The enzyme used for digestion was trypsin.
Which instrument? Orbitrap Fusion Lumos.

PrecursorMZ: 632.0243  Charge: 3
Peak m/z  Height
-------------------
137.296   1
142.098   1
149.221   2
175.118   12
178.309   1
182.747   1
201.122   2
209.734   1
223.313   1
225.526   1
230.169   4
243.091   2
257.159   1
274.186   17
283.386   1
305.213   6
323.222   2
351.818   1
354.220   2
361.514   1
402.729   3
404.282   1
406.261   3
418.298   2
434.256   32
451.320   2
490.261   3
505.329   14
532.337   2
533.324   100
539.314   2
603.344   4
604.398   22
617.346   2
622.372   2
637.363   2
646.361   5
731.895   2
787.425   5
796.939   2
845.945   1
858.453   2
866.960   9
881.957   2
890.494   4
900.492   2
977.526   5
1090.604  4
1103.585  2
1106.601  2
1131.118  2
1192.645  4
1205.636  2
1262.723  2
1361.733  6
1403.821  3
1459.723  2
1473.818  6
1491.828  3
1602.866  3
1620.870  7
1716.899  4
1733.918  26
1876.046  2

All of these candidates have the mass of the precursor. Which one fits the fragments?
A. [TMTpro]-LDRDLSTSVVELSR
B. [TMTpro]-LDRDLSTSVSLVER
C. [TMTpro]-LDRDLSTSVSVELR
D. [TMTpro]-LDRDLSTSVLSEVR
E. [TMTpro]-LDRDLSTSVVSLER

[TMTpro]-LDRDLSTSVLSEVR, choice D. Counting the matched b and y ions gives 12 for A, 13 for B, 12 for C, 16 for D and 12 for E.

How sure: 99%
Explained peaks: 175.118 (y1), 201.122 (int. LS), 257.159 (y2-NH3), 274.186 (y2), 305.213 (tag ion), 402.729 (b4++), 418.298 (b1), 490.261 (y4), 505.329 (a2), 533.324 (b2), 603.344 (y5), 646.361 (b9++), 787.425 (b4-NH3), 890.494 (y8), 977.526 (y9), 1090.604 (y10), 1192.645 (b8), 1205.636 (y11), 1361.733 (y12), 1459.723 (y13-NH3), 1473.818 (b11-H2O), 1491.828 (b11), 1602.866 (b12-H2O), 1620.870 (b12)